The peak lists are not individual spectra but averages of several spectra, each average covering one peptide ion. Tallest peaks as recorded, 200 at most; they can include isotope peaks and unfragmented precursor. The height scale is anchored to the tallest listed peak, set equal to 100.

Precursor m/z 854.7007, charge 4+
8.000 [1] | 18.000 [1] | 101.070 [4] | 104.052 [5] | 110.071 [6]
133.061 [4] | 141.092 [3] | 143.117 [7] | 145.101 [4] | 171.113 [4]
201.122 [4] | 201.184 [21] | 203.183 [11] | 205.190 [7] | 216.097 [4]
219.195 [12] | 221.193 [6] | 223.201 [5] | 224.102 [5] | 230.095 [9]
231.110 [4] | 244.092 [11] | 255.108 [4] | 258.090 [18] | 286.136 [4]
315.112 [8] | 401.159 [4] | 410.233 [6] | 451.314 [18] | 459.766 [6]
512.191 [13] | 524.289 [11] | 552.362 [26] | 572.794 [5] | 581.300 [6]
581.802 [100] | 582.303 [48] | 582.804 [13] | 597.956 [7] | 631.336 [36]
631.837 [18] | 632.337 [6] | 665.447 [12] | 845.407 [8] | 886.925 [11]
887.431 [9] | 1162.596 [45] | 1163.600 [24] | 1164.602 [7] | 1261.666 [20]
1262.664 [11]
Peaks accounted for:
451.314 → y1
552.362 → y2
665.447 → y3
410.233 → b4++
459.766 → b5++
524.289 → b6++
1162.596 → b7
581.802 → b7++
1261.666 → b8
631.336 → b8++
845.407 → b12++
572.794 → b7-H2O++
886.925 → b13-H2O++
143.117 → VA-CO internal
171.113 → VA internal
201.122 → TV internal
216.097 → NT internal
230.095 → PC(+57.02)-CO internal
244.092 → DQ internal
258.090 → PC(+57.02) internal
286.136 → GLD internal
315.112 → PC(+57.02)G internal
101.070 → Q immonium
104.052 → M immonium
582.303 → b7++ isotope
582.804 → b7++ 2nd isotope
631.837 → b8++ isotope
632.337 → b8++ 2nd isotope
887.431 → b13-H2O++ isotope
1163.600 → b7 isotope
1164.602 → b7 2nd isotope
1262.664 → b8 isotope
Plausible peptides:
1) (+304.21)-RQETVEDVPC(+57.02)GNTVAMVGLDQFITK(+304.21), 90%
PTMs: an iTRAQ 8-plex tag on the N-terminus, carbamidomethylation on C10 and an iTRAQ 8-plex tag on K25
Elemental formula: C133[13C]14H243N39[15N]2O47S2
Share of listed intensity explained: 81%
Cleavages seen: 9 of 24
Protein: Elongation factor 2 (LOS1, Q9ASR1)
Protein positions: 439-463
Species: Arabidopsis thaliana
Order taken from the database: R1-T4, P9-N12, T13-F22

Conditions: Organism of origin: Arabidopsis thaliana. Ions fragmented via HCD.